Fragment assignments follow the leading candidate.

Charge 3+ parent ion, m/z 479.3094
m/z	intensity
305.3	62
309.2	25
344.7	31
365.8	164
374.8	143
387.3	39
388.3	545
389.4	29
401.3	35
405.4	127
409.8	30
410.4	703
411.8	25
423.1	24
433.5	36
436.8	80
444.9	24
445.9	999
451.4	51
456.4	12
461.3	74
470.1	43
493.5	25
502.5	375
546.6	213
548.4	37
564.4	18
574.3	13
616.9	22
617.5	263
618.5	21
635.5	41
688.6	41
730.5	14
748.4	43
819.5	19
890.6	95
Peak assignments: {"451.4": "y1 +K[TMTpro]", "890.6": "y5", "445.9": "y5++", "502.5": "y6++ +I", "546.6": "b3 +[TMTpro]-GAI", "388.3": "b5++ +TQ", "405.4": "a2"}
Match: [TMTpro]-GAITQPLK[TMTpro] - 60%
Neutral mass: 1434.906 Da

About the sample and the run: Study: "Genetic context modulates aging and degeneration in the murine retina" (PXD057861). Species sampled: Mus musculus. Experimental condition: material: retina; mixed conditions: nine mouse strains at 4, 12 and 18 months, both sexes, plus pooled carrier channel. The protease here was trypsin. Fragment spectra were generated by CID and measured on Orbitrap Eclipse. Expect fragment mass errors of up to 0.5 m/z.